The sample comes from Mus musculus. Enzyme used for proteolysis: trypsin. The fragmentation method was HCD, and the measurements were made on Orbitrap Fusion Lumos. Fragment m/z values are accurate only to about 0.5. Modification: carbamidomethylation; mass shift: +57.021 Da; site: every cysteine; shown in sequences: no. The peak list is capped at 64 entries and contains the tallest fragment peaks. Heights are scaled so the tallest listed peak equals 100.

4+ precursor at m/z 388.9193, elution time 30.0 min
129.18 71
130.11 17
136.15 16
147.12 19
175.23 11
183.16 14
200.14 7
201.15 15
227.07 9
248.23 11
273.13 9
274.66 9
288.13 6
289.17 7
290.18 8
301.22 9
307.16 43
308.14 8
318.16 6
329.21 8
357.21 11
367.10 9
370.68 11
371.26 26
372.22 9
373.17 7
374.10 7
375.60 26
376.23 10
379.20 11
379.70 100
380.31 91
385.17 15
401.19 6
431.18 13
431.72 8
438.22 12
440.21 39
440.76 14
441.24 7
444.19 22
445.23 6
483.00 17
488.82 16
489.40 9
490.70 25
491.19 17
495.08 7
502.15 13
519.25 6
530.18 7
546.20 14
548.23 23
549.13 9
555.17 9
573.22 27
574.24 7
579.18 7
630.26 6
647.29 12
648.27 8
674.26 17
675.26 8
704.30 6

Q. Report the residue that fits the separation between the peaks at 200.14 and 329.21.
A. Observed difference: 129.07. Matching residue: glutamate (E). Residue mass: 129.04.

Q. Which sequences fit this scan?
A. AKEDETEDRGDCK (confidence 99%)

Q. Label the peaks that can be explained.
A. y1 (147.12), y2 (307.16), y5++ (318.16), y6++ (375.60), y7++ (440.21), y8++ (490.70), b2 (200.14), b3 (329.21), b4 (444.19), b5 (573.22), b6 (674.26), y1-H2O (129.18), y2-H2O (289.17), y2-NH3 (290.18), a3 (301.22), y9++ or b5-H2O (555.17), b4 13C (445.23), b5 13C (574.24), b6 13C (675.26)

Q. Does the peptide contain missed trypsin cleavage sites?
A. 2, located after K2 and R9.

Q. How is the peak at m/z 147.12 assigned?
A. mz=147.12; ion=y1; description=the last residue (K), charge 1+

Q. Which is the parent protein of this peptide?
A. TP53-binding protein 1 (Tp53bp1, P70399), residues 585 to 597 (other genes whose proteins hold it: 1).